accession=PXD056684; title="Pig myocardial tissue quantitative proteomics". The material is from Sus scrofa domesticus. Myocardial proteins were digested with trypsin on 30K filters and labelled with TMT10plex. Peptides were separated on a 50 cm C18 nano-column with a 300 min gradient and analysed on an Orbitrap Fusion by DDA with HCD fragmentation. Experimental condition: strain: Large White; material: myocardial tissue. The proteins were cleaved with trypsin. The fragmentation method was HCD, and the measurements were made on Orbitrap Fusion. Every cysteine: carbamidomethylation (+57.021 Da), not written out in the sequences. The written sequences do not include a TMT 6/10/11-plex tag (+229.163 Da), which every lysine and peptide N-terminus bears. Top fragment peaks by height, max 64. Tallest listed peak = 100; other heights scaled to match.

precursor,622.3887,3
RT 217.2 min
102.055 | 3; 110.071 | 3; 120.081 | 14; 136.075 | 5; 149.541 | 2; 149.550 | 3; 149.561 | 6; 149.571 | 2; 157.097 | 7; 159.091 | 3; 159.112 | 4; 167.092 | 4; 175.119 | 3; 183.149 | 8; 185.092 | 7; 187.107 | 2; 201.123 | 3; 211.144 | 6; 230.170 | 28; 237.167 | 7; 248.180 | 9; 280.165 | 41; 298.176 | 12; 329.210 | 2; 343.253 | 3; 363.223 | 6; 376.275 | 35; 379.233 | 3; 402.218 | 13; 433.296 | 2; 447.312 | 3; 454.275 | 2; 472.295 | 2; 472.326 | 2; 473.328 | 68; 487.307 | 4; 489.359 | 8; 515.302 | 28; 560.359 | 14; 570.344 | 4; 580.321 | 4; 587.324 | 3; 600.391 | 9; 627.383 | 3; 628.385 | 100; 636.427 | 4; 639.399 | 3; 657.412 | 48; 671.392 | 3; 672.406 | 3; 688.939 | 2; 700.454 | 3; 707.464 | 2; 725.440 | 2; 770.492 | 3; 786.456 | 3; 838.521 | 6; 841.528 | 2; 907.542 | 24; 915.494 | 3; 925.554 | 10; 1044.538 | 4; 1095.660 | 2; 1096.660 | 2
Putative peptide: GDLIPLSVALPSPK, firm
Calculated monoisotopic mass: 1864.1439 Da
Ions assigned: 376.275 y1 +K, 473.328 y2 +P, 237.167 y2^2+, 560.359 y3 +S, 657.412 y4 +P, 329.210 y4^2+, 770.492 y5 +L, 841.528 y6 +A, 402.218 b2 +GD, 515.302 b3 +L, 628.385 b4 +I, 725.440 b5 +P, 838.521 b6 +L, 925.554 b7 +S, 1095.660 b9 +VA, 639.399 y4-H2O, 907.542 b7-H2O, 487.307 a3, 600.391 a4, 157.097 internal PS-CO, 159.112 internal SV-CO, 183.149 internal IP-CO, 185.092 internal PS, 187.107 internal SV, 201.123 internal LS, 211.144 internal IP, 280.165 internal PLS-H2O, 298.176 internal PLS, 230.170 intact tag, 1096.660 b9 13C